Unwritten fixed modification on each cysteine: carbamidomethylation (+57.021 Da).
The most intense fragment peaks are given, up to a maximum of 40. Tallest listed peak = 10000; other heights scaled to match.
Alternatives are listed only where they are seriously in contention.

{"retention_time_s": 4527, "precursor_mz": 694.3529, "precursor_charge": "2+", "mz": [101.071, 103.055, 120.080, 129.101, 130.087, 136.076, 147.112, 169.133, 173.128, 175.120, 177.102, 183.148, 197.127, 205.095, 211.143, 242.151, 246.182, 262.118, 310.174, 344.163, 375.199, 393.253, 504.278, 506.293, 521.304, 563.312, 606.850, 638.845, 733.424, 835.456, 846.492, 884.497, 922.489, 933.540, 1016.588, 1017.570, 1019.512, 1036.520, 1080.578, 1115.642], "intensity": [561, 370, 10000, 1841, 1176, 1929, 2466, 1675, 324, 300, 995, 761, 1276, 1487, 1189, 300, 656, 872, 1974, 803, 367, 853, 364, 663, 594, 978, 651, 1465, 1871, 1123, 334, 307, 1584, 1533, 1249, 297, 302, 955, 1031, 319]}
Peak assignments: 147.112 is y1 +K; 246.182 is y2 +V; 393.253 is y3 +F; 521.304 is y4 +Q; 835.456 is y7 +SQV; 922.489 is y8 +S; 1036.520 is y9 +N; 205.095 is b2 +FG; 129.101 is y1-18; 130.087 is y1-17; 504.278 is y4-17; 1019.512 is y9-17; 177.102 is a2; 262.118 is internal FN; 375.199 is internal VQF; 101.071 is imm(Q); 120.080 is imm(F)
Candidates:
1. FGFNSSQVQFVK: 99%
Mods: none | Elemental formula: C65H94N16O18 | Matched intensity: 55% | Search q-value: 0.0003 | Taxon: Saccharomyces cerevisiae | Stretches of unproven order: F1-G2, S6-V8

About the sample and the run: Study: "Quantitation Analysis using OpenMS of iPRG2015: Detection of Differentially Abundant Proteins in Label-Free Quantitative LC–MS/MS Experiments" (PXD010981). Sample species: Saccharomyces cerevisiae. Conditions of this sample: strain: S288c (ATCC 204508); material: tryptic digest of whole cells with spiked-in protein digests; spike-in mixture: sample 1. Peptides were generated by digestion with trypsin. Instrument: Q Exactive; fragmentation: HCD.